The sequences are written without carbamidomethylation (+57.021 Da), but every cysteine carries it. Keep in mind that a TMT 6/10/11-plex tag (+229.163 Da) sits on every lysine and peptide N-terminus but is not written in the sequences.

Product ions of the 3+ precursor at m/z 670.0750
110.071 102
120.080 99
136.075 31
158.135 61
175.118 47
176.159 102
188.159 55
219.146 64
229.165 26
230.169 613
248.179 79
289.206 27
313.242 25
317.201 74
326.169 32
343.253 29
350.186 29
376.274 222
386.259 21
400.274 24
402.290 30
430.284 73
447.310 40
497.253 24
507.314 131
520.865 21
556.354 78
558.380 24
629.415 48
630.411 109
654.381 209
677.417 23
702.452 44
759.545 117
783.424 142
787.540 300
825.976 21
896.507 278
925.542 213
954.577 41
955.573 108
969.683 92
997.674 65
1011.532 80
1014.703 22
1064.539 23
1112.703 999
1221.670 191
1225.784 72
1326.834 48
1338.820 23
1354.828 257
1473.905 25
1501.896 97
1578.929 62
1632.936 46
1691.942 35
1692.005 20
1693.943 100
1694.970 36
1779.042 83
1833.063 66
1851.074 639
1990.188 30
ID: SLKPLDIEFMK (prob. 0.99)
PTMs: only the fixed ones
Formula: C85[13C]12H161N16[15N]3O23S
Calculated mass: 2007.2047 Da
Precursor mass error: -0.8 ppm
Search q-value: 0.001
From protein: Septin (NEMVEDRAFT_v1g172695, A7SP25)
Species: Nematostella vectensis
Cleavage: one end was not made by the enzyme
Residues the ladder does not order: P4-L5
Matched peaks:
110.071 102 none
120.080 99 imm(F)
136.075 31 none
158.135 61 none
175.118 47 none
176.159 102 none
188.159 55 none
219.146 64 none
229.165 26 none
230.169 613 tag ion
248.179 79 none
289.206 27 a1
313.242 25 none
317.201 74 b1
326.169 32 int(PLD)
343.253 29 none
350.186 29 none
376.274 222 y1
386.259 21 none
400.274 24 none
402.290 30 a2
430.284 73 b2
447.310 40 none
497.253 24 none
507.314 131 y2
520.865 21 none
556.354 78 none
558.380 24 none
629.415 48 none
630.411 109 none
654.381 209 y3
677.417 23 none
702.452 44 none
759.545 117 a3
783.424 142 y4
787.540 300 b3
825.976 21 none
896.507 278 y5
925.542 213 none
954.577 41 none
955.573 108 none
969.683 92 a5
997.674 65 b5
1011.532 80 y6
1014.703 22 none
1064.539 23 none
1112.703 999 b6
1221.670 191 y8
1225.784 72 b7
1326.834 48 a8
1338.820 23 none
1354.828 257 b8
1473.905 25 a9
1501.896 97 b9
1578.929 62 y9
1632.936 46 b10
1691.942 35 none
1692.005 20 y10
1693.943 100 none
1694.970 36 none
1779.042 83 none
1833.063 66 none
1851.074 639 none
1990.188 30 none

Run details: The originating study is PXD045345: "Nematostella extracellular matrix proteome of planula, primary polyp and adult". The analysed material came from Nematostella vectensis. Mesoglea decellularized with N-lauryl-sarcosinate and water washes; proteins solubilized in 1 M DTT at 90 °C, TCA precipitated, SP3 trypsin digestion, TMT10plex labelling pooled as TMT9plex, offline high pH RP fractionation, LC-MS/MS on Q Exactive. The sample: material: decellularized mesoglea (extracellular matrix). Enzyme: trypsin. Note that the instrument was Q Exactive.